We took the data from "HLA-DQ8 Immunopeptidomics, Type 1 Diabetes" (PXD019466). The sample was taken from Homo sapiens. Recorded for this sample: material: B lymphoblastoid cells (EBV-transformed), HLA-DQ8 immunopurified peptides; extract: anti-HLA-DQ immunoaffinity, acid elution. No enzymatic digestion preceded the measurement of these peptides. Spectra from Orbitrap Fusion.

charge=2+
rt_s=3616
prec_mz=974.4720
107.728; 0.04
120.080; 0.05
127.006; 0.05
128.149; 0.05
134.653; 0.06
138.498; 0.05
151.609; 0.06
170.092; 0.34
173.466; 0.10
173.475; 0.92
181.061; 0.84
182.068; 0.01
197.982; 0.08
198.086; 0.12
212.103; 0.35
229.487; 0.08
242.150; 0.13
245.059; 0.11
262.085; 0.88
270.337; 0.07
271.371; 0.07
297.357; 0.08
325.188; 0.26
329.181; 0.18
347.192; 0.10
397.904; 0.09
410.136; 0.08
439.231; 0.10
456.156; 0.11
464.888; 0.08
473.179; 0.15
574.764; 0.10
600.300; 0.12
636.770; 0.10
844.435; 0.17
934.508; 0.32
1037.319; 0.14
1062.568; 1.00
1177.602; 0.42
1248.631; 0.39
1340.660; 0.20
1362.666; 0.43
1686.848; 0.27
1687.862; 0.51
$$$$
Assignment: NM[+15.9949]PNLNADQRNGFIQSL [high, 99%]
Mods: oxidation on M2; Calculated monoisotopic mass: 1946.9269 Da; Matched intensity: 60%; Bond coverage: 8 of 16; Source protein: Immunoglobulin G-binding protein A (spa, P38507); Location: 52-68; Species: Staphylococcus aureus; Stretches of unproven order: N1-M2, P3-N4, R10-I14, Q15-L17
Annotation:
120.08 → imm(F)
198.09 → b(2)-CH4SO
212.10 → PN internal
242.15 → IQ internal
245.06 → b(2)-NH3
262.09 → b(2)
325.19 → PNL internal
329.18 → y(3)-H2O
347.19 → y(3)
439.23 → PNLN internal
456.16 → b(4)-NH3
473.18 → b(4)
934.51 → y(8)
1062.57 → y(9)
1177.60 → y(10)
1248.63 → y(11)
1362.67 → y(12)
1686.85 → y(15)
1687.86 → y(15) iso1